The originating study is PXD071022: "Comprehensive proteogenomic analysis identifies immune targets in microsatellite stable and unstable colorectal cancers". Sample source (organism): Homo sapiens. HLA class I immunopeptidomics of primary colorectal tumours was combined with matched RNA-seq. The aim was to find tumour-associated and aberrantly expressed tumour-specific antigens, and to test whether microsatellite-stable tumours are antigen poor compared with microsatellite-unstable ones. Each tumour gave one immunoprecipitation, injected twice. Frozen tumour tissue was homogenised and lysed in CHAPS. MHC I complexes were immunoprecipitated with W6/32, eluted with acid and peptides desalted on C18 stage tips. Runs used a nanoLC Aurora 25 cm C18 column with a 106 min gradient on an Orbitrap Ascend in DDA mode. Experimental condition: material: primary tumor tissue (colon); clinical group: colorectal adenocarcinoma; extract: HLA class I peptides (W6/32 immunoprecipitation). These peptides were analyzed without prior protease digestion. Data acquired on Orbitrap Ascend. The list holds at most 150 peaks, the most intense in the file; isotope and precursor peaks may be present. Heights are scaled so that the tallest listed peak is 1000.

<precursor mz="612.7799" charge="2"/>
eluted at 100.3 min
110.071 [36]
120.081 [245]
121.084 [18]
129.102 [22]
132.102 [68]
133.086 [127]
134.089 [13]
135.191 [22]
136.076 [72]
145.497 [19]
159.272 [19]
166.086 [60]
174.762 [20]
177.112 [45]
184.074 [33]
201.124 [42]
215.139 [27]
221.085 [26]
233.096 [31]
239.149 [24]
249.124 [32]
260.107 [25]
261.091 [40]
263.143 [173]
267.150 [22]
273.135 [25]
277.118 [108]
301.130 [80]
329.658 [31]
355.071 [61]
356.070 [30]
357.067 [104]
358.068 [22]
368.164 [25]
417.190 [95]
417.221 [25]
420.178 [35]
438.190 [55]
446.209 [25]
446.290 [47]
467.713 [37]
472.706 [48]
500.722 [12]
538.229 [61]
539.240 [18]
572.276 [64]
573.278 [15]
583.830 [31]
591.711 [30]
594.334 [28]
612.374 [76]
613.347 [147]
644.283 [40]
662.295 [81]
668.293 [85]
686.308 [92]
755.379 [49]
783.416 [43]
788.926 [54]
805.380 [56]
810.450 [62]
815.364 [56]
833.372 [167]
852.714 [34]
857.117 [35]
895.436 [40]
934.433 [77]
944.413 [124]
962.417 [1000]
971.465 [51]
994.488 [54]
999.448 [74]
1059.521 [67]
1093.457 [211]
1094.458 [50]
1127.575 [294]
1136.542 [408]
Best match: YHHTFFEML, 0.99
Calculated monoisotopic mass: 1223.5434 Da
Precursor mass error: +1.5 ppm
Bonds covered: 7 of 8
Protein match: Alanine--tRNA ligase, cytoplasmic (AARS1, P49588)
Position in protein: 93-101
Organism: Homo sapiens
Order taken from the database: Y1-H2
Matched peaks:
110.071  imm(H)
120.081  imm(F)
121.084  imm(F) M+1
132.102  y1
136.076  imm(Y)
233.096  EM-CO internal
249.124  TF internal
261.091  EM internal
263.143  y2
273.135  a2
277.118  FE internal
301.130  b2
417.190  b6²⁺
420.178  b3-H2O
438.190  b3
472.706  b7-H2O²⁺
538.229  b8-H2O²⁺
539.240  b4
668.293  b5-H2O
686.308  b5
805.380  a6
815.364  b6-H2O
833.372  b6
944.413  b7-H2O
962.417  b7
1093.457  b8
1094.458  b8 M+1